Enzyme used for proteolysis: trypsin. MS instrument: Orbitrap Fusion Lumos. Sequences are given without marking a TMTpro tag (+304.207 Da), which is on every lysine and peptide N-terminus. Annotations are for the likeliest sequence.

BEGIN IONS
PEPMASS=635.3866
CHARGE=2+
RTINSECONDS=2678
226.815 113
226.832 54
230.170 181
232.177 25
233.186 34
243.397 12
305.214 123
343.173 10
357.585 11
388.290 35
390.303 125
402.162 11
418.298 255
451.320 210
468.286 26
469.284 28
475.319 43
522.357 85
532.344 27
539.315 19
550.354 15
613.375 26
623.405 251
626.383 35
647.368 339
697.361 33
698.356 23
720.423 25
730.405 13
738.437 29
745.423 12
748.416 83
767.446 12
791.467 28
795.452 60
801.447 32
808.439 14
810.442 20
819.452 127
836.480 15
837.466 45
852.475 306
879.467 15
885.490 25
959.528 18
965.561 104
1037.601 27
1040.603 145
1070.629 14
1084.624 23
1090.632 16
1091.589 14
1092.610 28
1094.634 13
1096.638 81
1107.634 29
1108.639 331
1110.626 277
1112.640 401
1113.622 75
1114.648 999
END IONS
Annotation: 451.320 [y1] | 522.357 [y2] | 623.405 [y3] | 738.437 [y4] | 795.452 [y5] | 852.475 [y6] | 418.298 [b1] | 475.319 [b2] | 532.344 [b3] | 647.368 [b4] | 748.416 [b5] | 819.452 [b6] | 720.423 [y4-18] | 730.405 [b5-18] | 801.447 [b6-18] | 390.303 [a1] | 626.383 [precursor-18^2] | 305.214 [intact tag]
Call: LGGDTAK
P(correct): 99%
PTMs: only the fixed ones
Theoretical neutral mass: 1268.7585 Da
Precursor mass error: +0.1 ppm
Precursor neutral mass: 1268.759 Da
Residues whose order the peaks leave open: none